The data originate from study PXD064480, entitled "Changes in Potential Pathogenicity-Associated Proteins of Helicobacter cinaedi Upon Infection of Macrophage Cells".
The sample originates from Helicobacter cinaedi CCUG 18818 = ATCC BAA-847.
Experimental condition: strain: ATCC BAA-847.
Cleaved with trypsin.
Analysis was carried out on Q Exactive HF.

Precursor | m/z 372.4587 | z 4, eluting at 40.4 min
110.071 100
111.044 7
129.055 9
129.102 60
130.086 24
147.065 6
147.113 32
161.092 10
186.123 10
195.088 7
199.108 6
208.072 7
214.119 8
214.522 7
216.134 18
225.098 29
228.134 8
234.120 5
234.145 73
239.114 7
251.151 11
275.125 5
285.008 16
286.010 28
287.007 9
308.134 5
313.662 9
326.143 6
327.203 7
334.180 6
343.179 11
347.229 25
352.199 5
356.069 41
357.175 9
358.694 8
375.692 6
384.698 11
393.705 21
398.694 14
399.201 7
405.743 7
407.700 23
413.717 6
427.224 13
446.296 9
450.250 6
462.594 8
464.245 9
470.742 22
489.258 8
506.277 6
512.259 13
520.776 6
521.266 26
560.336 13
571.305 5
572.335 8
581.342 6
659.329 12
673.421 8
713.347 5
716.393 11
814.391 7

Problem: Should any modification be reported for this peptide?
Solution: The answer is no.

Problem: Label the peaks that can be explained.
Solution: imm. H = 110.071; y1-H2O = 129.102; y1-NH3 = 130.086; y1 = 147.113; a2 = 161.092; internal-NV-CO = 186.123; internal-NV = 214.119; y2-H2O = 216.134; internal-SH = 225.098; internal-LN = 228.134; y2 = 234.145; internal-HT = 239.114; internal-LH = 251.151; internal-HH = 275.125; b3-H2O = 308.134; b3 = 326.143; internal-LNV = 327.203; y3 = 347.229; internal-HTL = 352.199; b7-H2O(2+) = 398.694; y7(2+) = 405.743; b7(2+) = 407.700; y4 = 446.296; y12(3+) = 462.594; b8(2+) = 464.245; internal-HHTL = 489.258; b9-H2O(2+) = 512.259; b9(2+) = 521.266; y5 = 560.336; y10-H2O(2+) = 572.335; y10(2+) = 581.342; b6-H2O = 659.329; y6 = 673.421; b7 = 814.391

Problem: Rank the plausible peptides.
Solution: TSHHTLHLNVISK - 0.99